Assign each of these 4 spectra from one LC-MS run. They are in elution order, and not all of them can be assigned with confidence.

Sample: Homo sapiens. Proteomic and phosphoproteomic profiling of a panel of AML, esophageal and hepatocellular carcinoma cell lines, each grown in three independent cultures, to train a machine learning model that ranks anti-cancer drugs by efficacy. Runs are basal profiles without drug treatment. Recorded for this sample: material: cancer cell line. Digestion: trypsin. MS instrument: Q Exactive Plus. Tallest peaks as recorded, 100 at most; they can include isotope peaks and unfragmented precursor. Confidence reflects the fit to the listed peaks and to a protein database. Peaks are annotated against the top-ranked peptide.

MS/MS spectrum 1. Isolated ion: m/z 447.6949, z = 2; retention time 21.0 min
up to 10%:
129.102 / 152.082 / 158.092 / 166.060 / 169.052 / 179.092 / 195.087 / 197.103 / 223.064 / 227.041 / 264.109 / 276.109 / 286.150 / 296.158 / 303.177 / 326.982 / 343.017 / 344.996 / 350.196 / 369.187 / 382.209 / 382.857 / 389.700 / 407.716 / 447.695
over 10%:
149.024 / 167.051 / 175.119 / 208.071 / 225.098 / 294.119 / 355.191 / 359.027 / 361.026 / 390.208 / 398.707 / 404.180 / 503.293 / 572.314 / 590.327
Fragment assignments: 158.092 -> y1-NH3, 175.119 -> y1, 197.103 -> a2, 225.098 -> b2, 286.150 -> y3-NH3, 294.119 -> b3-H3PO4, 303.177 -> y3, 355.191 -> y7-H3PO4^2+, 390.208 -> y4, 398.707 -> p-H3PO4^2+, 404.180 -> y7^2+, 447.695 -> p^2+, 503.293 -> y5, 572.314 -> y6-H3PO4
Likeliest peptide: SHS(ph)LSGAR 99%
PTMs: phosphorylation on S3
Precursor mass error: -0.4 ppm
Bond coverage: 6 of 7
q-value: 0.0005

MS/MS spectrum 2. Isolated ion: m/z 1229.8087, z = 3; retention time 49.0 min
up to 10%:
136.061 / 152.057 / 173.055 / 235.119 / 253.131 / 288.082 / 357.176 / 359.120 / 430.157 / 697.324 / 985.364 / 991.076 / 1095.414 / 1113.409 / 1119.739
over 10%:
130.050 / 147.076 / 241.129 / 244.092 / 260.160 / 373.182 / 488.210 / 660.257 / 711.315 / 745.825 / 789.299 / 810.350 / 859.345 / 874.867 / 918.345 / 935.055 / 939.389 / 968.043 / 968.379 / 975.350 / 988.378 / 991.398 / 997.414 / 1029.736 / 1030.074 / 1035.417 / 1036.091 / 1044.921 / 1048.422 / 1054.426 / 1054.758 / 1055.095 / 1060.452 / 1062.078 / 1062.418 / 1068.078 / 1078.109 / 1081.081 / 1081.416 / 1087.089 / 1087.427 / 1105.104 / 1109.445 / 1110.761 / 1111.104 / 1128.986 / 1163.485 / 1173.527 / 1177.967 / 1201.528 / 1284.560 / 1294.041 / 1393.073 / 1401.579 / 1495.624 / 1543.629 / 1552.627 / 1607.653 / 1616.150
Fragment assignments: 130.050 -> y1-NH3, 147.076 -> y1, 173.055 -> internal DG, 241.129 -> b2-NH3, 244.092 -> internal QD, 260.160 -> y2, 288.082 -> internal DDG, 357.176 -> internal DGAL, 359.120 -> internal ADDG, 373.182 -> b3, 488.210 -> b4, 660.257 -> b6, 711.315 -> b13-H3PO4^2+, 789.299 -> b7, 918.345 -> b8, 988.378 -> b17-H3PO4^2+, 1044.921 -> b18-H3PO4^2+, 1109.445 -> b19-H3PO4^2+, 1177.967 -> b20-H3PO4^2+, 1201.528 -> b11, 1284.560 -> b12-H3PO4
Likeliest peptide: TRDDGDEEGLLT(ph)HS(ph)EEELEHSQDTDADDGALQ 99%
PTMs: phosphorylation on T12 and phosphorylation on S14
Precursor mass error: -0.3 ppm
Bond coverage: 8 of 31

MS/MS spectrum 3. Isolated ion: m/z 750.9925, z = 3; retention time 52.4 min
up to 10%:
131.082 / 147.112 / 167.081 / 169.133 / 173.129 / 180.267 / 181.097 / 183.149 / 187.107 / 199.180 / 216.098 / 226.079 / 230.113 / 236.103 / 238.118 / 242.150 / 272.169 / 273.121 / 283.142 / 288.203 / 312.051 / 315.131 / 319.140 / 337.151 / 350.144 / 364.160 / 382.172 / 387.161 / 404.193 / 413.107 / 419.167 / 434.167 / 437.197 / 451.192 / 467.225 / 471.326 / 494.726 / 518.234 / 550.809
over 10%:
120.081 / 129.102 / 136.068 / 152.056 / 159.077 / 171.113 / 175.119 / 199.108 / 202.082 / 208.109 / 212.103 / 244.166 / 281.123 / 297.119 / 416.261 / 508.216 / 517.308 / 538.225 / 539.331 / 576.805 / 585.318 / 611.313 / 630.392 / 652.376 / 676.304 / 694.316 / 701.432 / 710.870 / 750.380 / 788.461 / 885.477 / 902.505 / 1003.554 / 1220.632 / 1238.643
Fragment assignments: 131.082 -> a2, 159.077 -> b2, 171.113 -> internal PT-CO, 175.119 -> y1, 181.097 -> internal PT-H2O, 187.107 -> internal SV, 199.108 -> internal PT, 202.082 -> internal NS, 212.103 -> internal PN, 216.098 -> internal TN, 230.113 -> internal TQ, 242.150 -> internal QL, 273.121 -> internal NSA, 288.203 -> y2, 315.131 -> b4-H3PO4, 413.107 -> b4, 416.261 -> y3, 517.308 -> y4, 550.809 -> y10^2+, 585.318 -> y11-H3PO4^2+, 630.392 -> y5, 701.432 -> y6, 788.461 -> y7, 885.477 -> y8-NH3, 902.505 -> y8, 1003.554 -> y9
Likeliest peptide: TGSS(ph)PNSVSSS(ph)PTNSAITQLR 60% or TGS(ph)SPNSVSSS(ph)PTNSAITQLR 15% or something else 25%

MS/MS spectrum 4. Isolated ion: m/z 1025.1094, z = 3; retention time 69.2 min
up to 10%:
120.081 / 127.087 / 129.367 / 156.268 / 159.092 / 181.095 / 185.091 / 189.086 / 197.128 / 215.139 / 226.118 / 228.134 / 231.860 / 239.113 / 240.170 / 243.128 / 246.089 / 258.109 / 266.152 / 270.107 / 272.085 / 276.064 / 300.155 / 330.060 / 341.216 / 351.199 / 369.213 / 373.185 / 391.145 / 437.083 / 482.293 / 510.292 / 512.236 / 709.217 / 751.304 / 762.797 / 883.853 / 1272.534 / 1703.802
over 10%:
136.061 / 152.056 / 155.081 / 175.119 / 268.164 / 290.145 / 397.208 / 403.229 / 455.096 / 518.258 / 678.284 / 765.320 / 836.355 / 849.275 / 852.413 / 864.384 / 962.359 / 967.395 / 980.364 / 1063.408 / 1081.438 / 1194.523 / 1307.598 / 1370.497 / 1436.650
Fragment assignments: 127.087 -> internal PG-CO, 155.081 -> internal PG, 175.119 -> y1, 189.086 -> internal TS, 197.128 -> internal TI-H2O, 215.139 -> internal TI, 228.134 -> internal LN, 239.113 -> b2, 246.089 -> internal NM, 268.164 -> internal PGL, 270.107 -> internal DPG, 276.064 -> internal C(cam)D, 290.145 -> y2, 300.155 -> internal GLE, 341.216 -> internal ILN, 391.145 -> internal TSSD, 397.208 -> internal PGLE, 403.229 -> y3, 510.292 -> internal PGLEI, 518.258 -> y4, 678.284 -> y5, 709.217 -> b6, 762.797 -> b15^2+, 765.320 -> y6, 836.355 -> y7, 849.275 -> b8-H2O, 852.413 -> y15^2+, 883.853 -> b17^2+, 962.359 -> b9-H2O, 967.395 -> y8, 980.364 -> b9, 1063.408 -> b10-H2O, 1194.523 -> y10, 1272.534 -> b13-H3PO4, 1307.598 -> y11, 1370.497 -> b13, 1436.650 -> y12, 1703.802 -> y15
Likeliest peptide: HTSS(ph)TDGTITSSDPGLEILNMASC(cam)DLDR 40% or HTS(ph)STDGTITSSDPGLEILNMASC(cam)DLDR 40% or HTSST(ph)DGTITSSDPGLEILNMASC(cam)DLDR 10%